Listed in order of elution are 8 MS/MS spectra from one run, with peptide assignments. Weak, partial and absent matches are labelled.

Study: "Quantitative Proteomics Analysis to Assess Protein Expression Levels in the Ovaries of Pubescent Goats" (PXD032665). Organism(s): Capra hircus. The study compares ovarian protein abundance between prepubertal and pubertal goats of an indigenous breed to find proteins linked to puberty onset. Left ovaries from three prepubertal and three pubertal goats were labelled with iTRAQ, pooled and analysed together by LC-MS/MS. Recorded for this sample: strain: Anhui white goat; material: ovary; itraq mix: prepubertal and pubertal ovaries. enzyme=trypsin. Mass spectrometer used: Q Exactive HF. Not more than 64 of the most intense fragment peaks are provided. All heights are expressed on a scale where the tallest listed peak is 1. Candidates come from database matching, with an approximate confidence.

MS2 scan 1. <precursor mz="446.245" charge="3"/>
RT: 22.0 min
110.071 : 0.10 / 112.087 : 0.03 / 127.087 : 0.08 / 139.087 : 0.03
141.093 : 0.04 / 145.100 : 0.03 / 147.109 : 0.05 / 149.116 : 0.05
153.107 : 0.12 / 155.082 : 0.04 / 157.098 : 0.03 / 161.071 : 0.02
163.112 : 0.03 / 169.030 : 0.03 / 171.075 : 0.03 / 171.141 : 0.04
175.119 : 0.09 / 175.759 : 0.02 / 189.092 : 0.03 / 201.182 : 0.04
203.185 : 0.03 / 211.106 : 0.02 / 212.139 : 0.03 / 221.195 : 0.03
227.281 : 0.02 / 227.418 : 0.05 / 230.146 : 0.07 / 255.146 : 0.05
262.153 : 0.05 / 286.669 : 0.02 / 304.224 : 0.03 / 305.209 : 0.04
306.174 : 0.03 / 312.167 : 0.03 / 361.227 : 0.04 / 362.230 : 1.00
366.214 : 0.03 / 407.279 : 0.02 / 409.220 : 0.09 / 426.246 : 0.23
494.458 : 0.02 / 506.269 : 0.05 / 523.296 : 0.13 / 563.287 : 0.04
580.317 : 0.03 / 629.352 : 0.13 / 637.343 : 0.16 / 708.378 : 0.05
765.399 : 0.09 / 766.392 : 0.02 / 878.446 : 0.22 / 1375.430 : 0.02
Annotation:
175.119,y1+
426.246,y4+
523.296,y5+
262.153,y5++
580.317,y6+
637.343,y7+
708.378,y8+
765.399,y9+
878.446,y10+
362.230,b1+
629.352,b4+
255.146,y2-NH3+
312.167,y3-NH3+
409.220,y4-NH3+
506.269,y5-NH3+
563.287,y6-NH3+
127.087,int GP-CO
155.082,int GP
171.075,int P(+15.99)G
211.106,int PP(+15.99)
112.087,imm(R-NH3)
Hits: {"(+304.21)-GPP(+15.99)GAGGPPGPR": "90%"}
Formula: C51[13C]7H93N18[15N]O17
Monoisotopic mass: 1335.7202 Da
Intensity explained: 69%
Bond coverage: 9 of 11
Precursor neutral mass: 1335.713 Da

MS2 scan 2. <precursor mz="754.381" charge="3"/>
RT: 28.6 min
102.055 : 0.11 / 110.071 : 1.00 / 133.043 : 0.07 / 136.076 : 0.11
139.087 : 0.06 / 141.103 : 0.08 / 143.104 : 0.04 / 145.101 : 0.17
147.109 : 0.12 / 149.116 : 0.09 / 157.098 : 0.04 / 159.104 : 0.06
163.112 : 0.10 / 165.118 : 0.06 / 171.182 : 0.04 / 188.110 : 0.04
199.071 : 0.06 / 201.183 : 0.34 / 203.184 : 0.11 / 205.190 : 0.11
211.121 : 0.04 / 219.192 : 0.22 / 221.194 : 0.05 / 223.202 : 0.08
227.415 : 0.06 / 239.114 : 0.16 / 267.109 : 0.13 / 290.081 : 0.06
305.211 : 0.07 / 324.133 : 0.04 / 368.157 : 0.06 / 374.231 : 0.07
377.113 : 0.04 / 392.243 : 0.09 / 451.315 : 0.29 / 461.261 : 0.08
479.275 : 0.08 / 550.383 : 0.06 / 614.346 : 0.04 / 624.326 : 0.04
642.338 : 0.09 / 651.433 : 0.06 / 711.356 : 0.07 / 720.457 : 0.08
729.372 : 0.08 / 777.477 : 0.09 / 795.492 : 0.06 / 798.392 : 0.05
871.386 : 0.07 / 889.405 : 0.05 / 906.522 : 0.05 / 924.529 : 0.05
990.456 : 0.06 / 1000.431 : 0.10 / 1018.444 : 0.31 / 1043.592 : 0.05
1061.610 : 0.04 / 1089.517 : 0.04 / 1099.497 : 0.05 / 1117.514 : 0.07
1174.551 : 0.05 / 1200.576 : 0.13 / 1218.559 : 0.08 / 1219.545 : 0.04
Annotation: no ion series assigned
Hits: unassigned
Precursor neutral mass: 2260.121 Da

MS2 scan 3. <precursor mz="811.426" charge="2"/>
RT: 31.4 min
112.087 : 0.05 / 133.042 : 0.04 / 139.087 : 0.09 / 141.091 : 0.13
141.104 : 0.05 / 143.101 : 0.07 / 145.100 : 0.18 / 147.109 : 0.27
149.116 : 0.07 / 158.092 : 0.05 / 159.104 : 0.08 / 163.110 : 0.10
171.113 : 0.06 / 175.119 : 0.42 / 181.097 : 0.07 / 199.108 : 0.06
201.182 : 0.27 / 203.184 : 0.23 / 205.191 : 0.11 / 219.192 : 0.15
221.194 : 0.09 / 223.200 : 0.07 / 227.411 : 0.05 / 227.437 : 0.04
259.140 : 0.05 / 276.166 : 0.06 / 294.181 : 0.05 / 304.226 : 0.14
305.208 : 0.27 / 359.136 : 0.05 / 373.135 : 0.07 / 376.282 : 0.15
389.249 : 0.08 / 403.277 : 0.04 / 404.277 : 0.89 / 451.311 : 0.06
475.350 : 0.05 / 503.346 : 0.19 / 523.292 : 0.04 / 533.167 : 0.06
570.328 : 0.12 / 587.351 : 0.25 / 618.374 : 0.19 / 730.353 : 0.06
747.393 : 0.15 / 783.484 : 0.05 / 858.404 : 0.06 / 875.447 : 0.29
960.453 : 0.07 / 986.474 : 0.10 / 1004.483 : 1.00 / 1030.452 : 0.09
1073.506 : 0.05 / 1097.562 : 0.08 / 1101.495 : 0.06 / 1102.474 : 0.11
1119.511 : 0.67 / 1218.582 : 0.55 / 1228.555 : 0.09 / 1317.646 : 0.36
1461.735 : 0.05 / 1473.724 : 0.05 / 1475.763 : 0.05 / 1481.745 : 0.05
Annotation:
175.119,y1+
276.166,y2+
389.249,y3+
587.351,y5+
294.181,y5++
747.393,y6+
875.447,y7+
1004.483,y8+
1119.511,y9+
1218.582,y10+
404.277,b1+
503.346,b2+
618.374,b3+
158.092,y1-NH3+
259.140,y2-NH3+
570.328,y5-NH3+
730.353,y6-NH3+
858.404,y7-NH3+
986.474,y8-H2O+
1101.495,y9-H2O+
1102.474,y9-NH3+
376.282,a1+
475.350,a2+
171.113,int PT-CO
181.097,int PT-H2O
199.108,int PT
359.136,int C(+57.02)PT
373.135,int N(+0.98)EQ
533.167,int N(+0.98)EQC(+57.02)
112.087,imm(R-NH3)
133.042,imm(C(cam))
Hits: {"(+304.21)-VVN(+0.98)EQC(+57.02)PTITR": "99%"}
Formula: C61[13C]7H116N19[15N]O23S
Monoisotopic mass: 1620.8448 Da
Intensity explained: 63%
Bond coverage: 9 of 10
Precursor neutral mass: 1620.837 Da

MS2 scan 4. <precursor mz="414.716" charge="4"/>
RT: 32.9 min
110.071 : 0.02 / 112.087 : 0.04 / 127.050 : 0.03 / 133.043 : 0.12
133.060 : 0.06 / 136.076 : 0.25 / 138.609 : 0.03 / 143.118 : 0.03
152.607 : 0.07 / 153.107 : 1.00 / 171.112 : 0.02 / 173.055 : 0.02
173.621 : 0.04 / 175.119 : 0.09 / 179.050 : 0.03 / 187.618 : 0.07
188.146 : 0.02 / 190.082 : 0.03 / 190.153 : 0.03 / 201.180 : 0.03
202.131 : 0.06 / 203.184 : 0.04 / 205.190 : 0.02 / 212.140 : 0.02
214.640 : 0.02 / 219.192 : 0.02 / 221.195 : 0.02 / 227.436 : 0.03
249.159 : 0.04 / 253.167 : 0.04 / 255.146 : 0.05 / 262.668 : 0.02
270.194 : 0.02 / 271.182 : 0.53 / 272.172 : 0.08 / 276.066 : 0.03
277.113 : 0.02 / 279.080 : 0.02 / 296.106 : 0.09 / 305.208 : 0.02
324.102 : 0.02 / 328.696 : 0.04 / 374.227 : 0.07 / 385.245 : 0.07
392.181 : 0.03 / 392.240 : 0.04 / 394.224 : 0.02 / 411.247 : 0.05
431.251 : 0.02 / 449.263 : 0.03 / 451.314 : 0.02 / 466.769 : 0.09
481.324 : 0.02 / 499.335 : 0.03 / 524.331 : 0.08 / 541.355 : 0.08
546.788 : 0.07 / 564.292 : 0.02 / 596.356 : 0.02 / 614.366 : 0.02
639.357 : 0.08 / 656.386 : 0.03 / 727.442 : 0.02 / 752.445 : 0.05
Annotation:
175.119,y1+
272.172,y2+
214.640,y3++
541.355,y4+
271.182,y4++
656.386,y5+
328.696,y5++
466.769,y7++
546.788,y8++
392.240,b1+
449.263,b2+
564.292,b3+
255.146,y2-NH3+
411.247,y3-NH3+
524.331,y4-NH3+
262.668,y4-NH3++
639.357,y5-NH3+
752.445,y6-NH3+
431.251,b2-H2O+
173.055,int GN(+0.98)
270.194,int IR
276.066,int N(+0.98)C(+57.02)
296.106,int C(+57.02)Y-CO
324.102,int C(+57.02)Y
392.181,int YLD
112.087,imm(R-NH3)
133.043,imm(C(cam))
136.076,imm(Y)
Hits: {"(+304.21)-SGN(+0.98)C(+57.02)YLDIRPR": "90%"}
Formula: C63[13C]7H114N21[15N]O22S
Monoisotopic mass: 1654.8404 Da
Intensity explained: 49%
Bond coverage: 9 of 10
Precursor neutral mass: 1654.835 Da

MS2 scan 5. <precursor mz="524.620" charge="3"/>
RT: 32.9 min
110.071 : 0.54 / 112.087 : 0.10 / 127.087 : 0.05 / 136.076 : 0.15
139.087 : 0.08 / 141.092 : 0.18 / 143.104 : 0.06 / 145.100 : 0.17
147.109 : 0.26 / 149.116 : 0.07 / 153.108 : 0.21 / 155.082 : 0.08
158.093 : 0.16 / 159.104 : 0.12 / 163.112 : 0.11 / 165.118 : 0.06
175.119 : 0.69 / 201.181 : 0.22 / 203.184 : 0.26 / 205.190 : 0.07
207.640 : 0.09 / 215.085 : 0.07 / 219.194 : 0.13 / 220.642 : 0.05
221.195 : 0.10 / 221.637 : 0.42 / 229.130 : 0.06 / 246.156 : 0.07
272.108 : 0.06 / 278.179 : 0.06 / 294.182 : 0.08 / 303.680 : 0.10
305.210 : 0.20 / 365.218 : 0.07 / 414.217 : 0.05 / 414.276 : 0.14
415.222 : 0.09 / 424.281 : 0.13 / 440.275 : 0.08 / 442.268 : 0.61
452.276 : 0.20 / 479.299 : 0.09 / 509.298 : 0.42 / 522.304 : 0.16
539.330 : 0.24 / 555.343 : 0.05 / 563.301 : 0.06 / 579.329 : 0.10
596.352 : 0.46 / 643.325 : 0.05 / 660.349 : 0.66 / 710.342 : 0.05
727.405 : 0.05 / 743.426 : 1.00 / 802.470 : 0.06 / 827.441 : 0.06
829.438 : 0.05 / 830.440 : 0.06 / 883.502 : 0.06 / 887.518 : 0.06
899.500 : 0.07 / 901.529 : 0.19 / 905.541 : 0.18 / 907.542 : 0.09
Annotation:
175.119,y1+
563.301,y4+
660.349,y5+
442.268,b1+
221.637,b1++
278.179,b2++
158.093,y1-NH3+
643.325,y5-NH3+
414.276,a1+
110.071,imm(H)
112.087,imm(R-NH3)
305.210,intact tag
Hits: {"(+304.21)-HIIEDPC(+71.04)TLR": "50%"}
Precursor neutral mass: 1570.838 Da

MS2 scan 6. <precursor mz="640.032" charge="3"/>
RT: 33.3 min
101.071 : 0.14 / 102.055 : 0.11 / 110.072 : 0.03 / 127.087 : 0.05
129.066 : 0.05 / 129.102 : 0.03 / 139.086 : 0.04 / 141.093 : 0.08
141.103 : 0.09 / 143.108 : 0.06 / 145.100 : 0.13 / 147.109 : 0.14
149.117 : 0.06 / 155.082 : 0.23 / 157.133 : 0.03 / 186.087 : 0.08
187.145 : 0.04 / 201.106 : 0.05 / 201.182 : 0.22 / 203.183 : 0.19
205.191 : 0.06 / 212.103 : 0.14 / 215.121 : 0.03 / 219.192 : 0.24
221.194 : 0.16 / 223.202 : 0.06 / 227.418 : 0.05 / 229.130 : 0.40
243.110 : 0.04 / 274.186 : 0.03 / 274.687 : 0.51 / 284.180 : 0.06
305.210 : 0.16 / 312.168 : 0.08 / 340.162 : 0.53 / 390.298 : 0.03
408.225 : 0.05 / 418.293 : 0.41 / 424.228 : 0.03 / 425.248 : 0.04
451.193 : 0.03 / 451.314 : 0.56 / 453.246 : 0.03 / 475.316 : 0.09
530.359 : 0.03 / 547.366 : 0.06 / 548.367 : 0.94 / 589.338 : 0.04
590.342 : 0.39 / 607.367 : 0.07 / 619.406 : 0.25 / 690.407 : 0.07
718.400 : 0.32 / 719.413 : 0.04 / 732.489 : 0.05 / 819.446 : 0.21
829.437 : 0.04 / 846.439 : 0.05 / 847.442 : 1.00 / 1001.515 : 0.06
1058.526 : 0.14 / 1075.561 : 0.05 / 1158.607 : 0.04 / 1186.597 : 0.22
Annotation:
451.314,y1+
548.367,y2+
274.687,y2++
619.406,y3+
732.489,y4+
418.293,b1+
475.316,b2+
590.342,b3+
718.400,b4+
847.442,b5+
1001.515,b7+
1058.526,b8+
1186.597,b9+
530.359,y2-H2O+
829.437,b5-H2O+
390.298,a1+
690.407,a4+
819.446,a5+
1158.607,a9+
127.087,int PG-CO
155.082,int PG
186.087,int GQ
212.103,int PGG
340.162,int PGGQ
453.246,int PGGQI
101.071,imm(Q)
102.055,imm(E)
305.210,intact tag
Hits: {"(+304.21)-LGN(+0.98)QEPGGQIAPK(+304.21)": "99%"}
Formula: C70[13C]14H140N22[15N]2O26
Monoisotopic mass: 1917.0781 Da
Intensity explained: 70%
Bond coverage: 11 of 12
Taxon: Capra hircus
Precursor neutral mass: 1917.074 Da

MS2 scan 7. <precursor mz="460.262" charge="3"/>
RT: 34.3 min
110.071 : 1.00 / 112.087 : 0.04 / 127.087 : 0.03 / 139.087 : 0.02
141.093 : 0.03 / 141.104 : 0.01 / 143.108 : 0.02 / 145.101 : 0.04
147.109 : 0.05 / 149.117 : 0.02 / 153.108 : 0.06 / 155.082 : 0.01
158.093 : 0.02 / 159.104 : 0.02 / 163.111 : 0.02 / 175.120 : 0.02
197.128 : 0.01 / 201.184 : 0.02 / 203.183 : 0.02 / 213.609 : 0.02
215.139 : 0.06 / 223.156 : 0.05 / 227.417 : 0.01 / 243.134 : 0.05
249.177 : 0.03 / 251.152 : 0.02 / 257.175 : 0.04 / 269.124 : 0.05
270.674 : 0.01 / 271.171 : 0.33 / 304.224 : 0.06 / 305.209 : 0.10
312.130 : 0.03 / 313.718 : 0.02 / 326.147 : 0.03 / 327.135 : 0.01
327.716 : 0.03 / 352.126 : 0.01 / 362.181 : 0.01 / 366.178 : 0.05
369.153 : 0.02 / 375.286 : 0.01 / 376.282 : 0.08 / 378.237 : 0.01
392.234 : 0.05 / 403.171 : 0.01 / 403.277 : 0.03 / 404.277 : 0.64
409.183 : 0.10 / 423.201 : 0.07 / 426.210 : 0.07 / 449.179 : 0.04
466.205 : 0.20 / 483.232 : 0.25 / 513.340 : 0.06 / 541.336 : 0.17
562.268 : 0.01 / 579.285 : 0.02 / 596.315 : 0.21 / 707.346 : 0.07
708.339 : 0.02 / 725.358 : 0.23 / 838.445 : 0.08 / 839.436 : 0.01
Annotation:
175.120,y1+
426.210,y4+
213.609,y4++
483.232,y5+
596.315,y6+
725.358,y7+
838.445,y8+
404.277,b1+
541.336,b2+
271.171,b2++
327.716,b3++
392.234,b4++
158.093,y1-NH3+
312.130,y3-NH3+
409.183,y4-NH3+
466.205,y5-NH3+
579.285,y6-NH3+
707.346,y7-H2O+
708.339,y7-NH3+
376.282,a1+
513.340,a2+
127.087,int GP-CO
155.082,int GP
215.139,int IE-CO
223.156,int HI-CO
243.134,int IE
251.152,int HI
110.071,imm(H)
112.087,imm(R-NH3)
Hits: {"(+304.21)-VHIEIGPD(-18.01)GR": "85%"}
Formula: C54[13C]7H99N18[15N]O17
Monoisotopic mass: 1377.7672 Da
Intensity explained: 80%
Bond coverage: 7 of 9
Precursor neutral mass: 1377.764 Da

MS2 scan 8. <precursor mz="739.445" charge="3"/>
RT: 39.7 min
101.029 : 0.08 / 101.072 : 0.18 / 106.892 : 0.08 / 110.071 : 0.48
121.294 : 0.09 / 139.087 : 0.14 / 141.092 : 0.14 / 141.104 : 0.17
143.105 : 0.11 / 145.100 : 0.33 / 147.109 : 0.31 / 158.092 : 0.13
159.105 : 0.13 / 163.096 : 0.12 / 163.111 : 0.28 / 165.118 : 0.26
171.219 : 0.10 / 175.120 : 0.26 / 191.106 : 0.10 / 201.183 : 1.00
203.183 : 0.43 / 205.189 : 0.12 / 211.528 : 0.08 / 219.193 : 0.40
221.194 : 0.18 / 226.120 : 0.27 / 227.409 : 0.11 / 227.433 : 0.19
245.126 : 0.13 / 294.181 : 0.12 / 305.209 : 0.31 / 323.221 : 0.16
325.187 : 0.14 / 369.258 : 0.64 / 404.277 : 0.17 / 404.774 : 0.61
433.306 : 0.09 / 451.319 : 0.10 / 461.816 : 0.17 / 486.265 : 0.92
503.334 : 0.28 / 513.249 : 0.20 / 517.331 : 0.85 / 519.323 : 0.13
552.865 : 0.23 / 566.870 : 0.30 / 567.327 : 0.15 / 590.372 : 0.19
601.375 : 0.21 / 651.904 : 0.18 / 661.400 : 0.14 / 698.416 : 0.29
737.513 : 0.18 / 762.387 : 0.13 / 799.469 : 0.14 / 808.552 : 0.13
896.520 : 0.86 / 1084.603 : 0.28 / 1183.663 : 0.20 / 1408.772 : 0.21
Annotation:
175.120,y1+
486.265,y4+
698.416,y6+
799.469,y7+
896.520,y8+
1084.603,y10+
1183.663,y11+
1408.772,y13+
737.513,b1+
369.258,b1++
808.552,b2+
404.774,b2++
517.331,b4++
566.870,b5++
158.092,y1-NH3+
245.126,y2-NH3+
567.327,y5-H2O+
601.375,b6-H2O++
651.904,b7-H2O++
226.120,int PQ
325.187,int PQV
101.072,imm(Q)
305.209,intact tag
Hits: {"(+304.21)-K(+304.21)APQVSTPTLVE(-18.01)ISR": "45%", "(+304.21)-K(+304.21)APQVSTPTLVEIS(-18.01)R": "40%"}
The site of the modification is ambiguous.
Precursor neutral mass: 2215.313 Da